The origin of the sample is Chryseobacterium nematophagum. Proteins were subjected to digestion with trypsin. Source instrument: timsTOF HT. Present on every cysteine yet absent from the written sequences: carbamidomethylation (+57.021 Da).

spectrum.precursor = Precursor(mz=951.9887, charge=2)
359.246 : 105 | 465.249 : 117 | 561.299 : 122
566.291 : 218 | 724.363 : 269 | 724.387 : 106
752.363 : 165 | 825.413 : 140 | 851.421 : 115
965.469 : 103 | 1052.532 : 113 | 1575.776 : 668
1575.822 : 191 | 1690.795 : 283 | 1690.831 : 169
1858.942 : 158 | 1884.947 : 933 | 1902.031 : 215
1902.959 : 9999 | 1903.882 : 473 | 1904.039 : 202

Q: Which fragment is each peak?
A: 359.246 = y3, 561.299 = y5, 724.363 = y6, 825.413 = y7, 1052.532 = y9, 1575.776 = y14, 1690.795 = y15, 465.249 = b4, 566.291 = b5, 752.363 = b7, 851.421 = b8, 965.469 = b9, 1902.959 = prec

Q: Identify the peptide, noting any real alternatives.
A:
1. IVDHTADVNLTYSDIAR: 0.99

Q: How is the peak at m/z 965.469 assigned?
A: Ion: b9. m/z: 965.469. Corresponds to the first 9 residues (IVDHTADVN), charge 1+.

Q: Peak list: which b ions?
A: b4, b5, b7, b8 and b9.

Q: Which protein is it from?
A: UDP-N-acetylglucosamine 2-epimerase (Non-hydrolyzing) (D1632_06620, A0A3M7LCR1), residues 138 to 154 (shared; other genes: 1).